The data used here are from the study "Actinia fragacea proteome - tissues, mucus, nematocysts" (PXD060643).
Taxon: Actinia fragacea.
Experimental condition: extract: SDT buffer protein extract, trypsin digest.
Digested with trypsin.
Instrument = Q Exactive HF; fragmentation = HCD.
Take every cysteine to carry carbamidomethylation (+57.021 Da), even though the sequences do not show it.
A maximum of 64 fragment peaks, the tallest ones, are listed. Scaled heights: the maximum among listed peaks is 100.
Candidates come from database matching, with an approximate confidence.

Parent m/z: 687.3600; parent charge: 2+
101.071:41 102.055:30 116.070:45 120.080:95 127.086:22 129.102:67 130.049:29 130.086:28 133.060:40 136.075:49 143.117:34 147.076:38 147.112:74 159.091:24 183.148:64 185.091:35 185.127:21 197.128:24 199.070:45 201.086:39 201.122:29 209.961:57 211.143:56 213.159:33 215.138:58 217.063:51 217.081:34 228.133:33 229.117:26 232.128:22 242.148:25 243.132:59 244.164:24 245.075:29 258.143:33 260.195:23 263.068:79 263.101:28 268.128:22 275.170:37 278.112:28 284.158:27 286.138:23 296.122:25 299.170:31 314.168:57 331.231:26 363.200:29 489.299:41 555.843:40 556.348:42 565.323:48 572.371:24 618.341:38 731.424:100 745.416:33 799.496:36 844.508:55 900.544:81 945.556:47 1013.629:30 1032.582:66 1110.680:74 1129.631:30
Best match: EDPSTILETLQK 99%
Modified residues: none | Monoisotopic mass: 1372.7086 Da | Precursor mass error: -2.3 ppm | Intensity explained: 32% | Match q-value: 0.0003 | Neutral mass: 1372.705 Da | Termini: one end was not made by the enzyme
Assigned peaks:
101.071 41 imm. Q
102.055 30 a1
116.070 45 ?
120.080 95 ?
127.086 22 ?
129.102 67 y1-H2O
130.049 29 ?
130.086 28 y1-NH3
133.060 40 ?
136.075 49 ?
143.117 34 ?
147.076 38 ?
147.112 74 y1
159.091 24 ?
183.148 64 ?
185.091 35 ?
185.127 21 ?
197.128 24 ?
199.070 45 ?
201.086 39 ?
201.122 29 ?
209.961 57 ?
211.143 56 ?
213.159 33 ?
215.138 58 ?
217.063 51 ?
217.081 34 a2
228.133 33 ?
229.117 26 ?
232.128 22 ?
242.148 25 ?
243.132 59 ?
244.164 24 ?
245.075 29 b2
258.143 33 y2-NH3
260.195 23 ?
263.068 79 ?
263.101 28 ?
268.128 22 PST-H2O internal
275.170 37 y2
278.112 28 ?
284.158 27 ?
286.138 23 PST internal
296.122 25 ?
299.170 31 ?
314.168 57 ?
331.231 26 ?
363.200 29 ?
489.299 41 y4
555.843 40 ?
556.348 42 ?
565.323 48 y10²⁺
572.371 24 ?
618.341 38 y5
731.424 100 y6
745.416 33 ?
799.496 36 ?
844.508 55 y7
900.544 81 ?
945.556 47 y8
1013.629 30 ?
1032.582 66 y9
1110.680 74 ?
1129.631 30 y10